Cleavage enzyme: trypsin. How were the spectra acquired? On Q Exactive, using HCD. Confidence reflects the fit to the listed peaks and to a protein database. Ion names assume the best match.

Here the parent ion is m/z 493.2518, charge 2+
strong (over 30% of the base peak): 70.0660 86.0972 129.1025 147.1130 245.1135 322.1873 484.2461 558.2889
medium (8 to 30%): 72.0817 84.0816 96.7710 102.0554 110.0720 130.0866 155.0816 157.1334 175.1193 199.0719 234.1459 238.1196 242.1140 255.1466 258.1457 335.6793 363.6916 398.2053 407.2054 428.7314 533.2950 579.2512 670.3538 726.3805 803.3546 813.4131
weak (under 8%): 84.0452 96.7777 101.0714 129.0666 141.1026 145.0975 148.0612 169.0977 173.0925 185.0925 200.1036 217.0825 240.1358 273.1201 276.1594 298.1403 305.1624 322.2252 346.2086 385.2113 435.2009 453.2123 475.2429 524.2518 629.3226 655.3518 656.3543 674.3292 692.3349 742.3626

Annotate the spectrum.
147.1130 y1 +K, 276.1594 y2 +E, 533.2950 y5 +GSI, 670.3538 y6 +H, 335.6793 y6^2, 385.2113 y7^2 +V, 428.7314 y8^2 +S, 217.0825 b2 +ES, 453.2123 b4 +VH, 129.1025 y1-H2O, 130.0866 y1-NH3, 258.1457 y2-H2O, 199.0719 b2-H2O, 298.1403 b3-H2O, 435.2009 b4-H2O, 579.2512 b6-H2O, 692.3349 b7-H2O, 102.0554 a1, 484.2461 parent-H2O^2, 72.0817 imm V, 84.0452 imm E-H2O, 84.0816 imm K-NH3, 86.0972 imm L/I, 110.0720 imm H

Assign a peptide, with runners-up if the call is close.
* ESVHGSIEK	0.99

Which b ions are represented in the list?
b2 and b4.

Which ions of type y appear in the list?
y1, y2, y5, y6, y7 and y8.

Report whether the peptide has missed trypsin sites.
No site was missed.